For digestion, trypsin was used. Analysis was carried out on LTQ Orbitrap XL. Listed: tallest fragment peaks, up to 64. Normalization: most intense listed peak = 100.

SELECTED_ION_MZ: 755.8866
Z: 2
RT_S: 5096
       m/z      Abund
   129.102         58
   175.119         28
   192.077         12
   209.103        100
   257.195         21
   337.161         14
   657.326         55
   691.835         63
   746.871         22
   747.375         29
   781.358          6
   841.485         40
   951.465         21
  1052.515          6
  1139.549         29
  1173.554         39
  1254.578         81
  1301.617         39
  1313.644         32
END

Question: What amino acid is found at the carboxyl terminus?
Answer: Residue: arginine (R).

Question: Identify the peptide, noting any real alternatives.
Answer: KKDSTGIC[Carbamidomethyl]FIGER (prob. 99%)

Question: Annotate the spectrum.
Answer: 175.119: y1 | 781.358: y6 | 951.465: y8 | 1052.515: y9 | 1139.549: y10 | 1254.578: y11 | 691.835: y12++ | 257.195: b2 | 746.871: precursor-H2O++ | 747.375: precursor-NH3++